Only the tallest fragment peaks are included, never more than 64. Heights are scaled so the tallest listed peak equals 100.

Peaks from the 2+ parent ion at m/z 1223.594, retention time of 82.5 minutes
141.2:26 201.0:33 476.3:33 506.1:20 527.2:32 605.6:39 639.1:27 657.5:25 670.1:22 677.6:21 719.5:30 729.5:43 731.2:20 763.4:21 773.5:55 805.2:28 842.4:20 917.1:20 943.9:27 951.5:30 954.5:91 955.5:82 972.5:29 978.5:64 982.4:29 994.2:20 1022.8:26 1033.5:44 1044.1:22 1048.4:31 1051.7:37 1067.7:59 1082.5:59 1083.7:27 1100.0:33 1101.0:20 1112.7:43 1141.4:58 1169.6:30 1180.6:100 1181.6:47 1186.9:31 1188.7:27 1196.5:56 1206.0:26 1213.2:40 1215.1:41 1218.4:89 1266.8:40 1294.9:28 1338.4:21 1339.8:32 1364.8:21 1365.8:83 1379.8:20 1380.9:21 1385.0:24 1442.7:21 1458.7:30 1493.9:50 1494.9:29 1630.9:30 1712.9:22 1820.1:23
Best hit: TTDFYTSHEALLLGYEESLTR [99%]
Modified residues: none
Elemental formula: C109H164N26O38
Matched intensity: 28%
Neutral mass: 2445.173 Da
Residues the ladder does not order: T1-T6, A10-L11, G14-Y15, S18-R21
Explained peaks: {"y4": 476.3, "b6": 729.5, "y8": 954.5, "y9": 1067.7, "b9": 1082.5, "b9 13C": 1083.7, "y10": 1180.6, "y10 13C": 1181.6, "y12": 1364.8, "b12": 1379.8, "b12 13C": 1380.9, "y13": 1493.9, "y13 13C": 1494.9, "y14": 1630.9, "b15": 1712.9}

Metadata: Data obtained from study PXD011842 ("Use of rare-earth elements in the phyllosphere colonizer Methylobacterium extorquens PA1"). Taxon: Methylorubrum extorquens PA1. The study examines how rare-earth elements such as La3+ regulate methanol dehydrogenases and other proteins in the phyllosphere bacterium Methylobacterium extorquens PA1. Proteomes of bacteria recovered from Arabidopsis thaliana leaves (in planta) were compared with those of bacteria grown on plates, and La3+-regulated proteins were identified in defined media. Sample conditions: strain: PA1; material: bacterial cells. For digestion, trypsin was used. Instrument: Orbitrap Fusion; fragmentation: HCD. Expect fragment mass errors of up to 0.5 m/z.